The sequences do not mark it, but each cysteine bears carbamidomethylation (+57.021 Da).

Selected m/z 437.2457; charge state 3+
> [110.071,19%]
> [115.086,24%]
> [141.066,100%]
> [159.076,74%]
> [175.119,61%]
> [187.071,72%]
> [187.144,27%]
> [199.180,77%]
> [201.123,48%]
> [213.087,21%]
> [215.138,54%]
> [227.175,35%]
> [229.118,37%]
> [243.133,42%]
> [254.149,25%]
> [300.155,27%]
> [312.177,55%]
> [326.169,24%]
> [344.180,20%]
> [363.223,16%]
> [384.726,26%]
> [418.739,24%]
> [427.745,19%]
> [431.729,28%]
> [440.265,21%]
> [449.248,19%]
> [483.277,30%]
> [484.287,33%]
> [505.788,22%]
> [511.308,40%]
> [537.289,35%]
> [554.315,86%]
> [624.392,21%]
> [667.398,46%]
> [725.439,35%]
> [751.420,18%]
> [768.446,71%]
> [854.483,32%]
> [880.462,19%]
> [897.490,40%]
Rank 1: ADLLETLAK(carb)HR
Posterior probability: 0.90
PTMs: carbamylation on K9
Precursor mass error: +0.2 ppm
Backbone bonds with an ion: 9 of 10
From protein: DinB family protein (SCO4371, Q9K3X3)
Protein positions: 24-34
Fragment matches:
110.071,imm H
159.076,a2
175.119,y1
187.071,b2
187.144,internal-TL-CO
199.180,internal-LL-CO
201.123,internal-DL-CO
215.138,internal-TL
227.175,internal-LL
229.118,internal-DL
243.133,internal-LE
300.155,b3
312.177,y2
326.169,internal-LET-H2O
344.180,internal-LET
384.726,y6²⁺
449.248,y7²⁺
483.277,y3
505.788,y8²⁺
537.289,y4-NH3
554.315,y4
667.398,y5
751.420,y6-NH3
768.446,y6
880.462,y7-NH3
897.490,y7

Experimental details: The sample was sourced from Streptomyces coelicolor. Conditions of this sample: strain: M145; material: mycelium cells; medium: TSB with 50 mM glucose; time: log phase, 2 days. Digestion: trypsin. These are HCD spectra acquired on Q Exactive HF-X.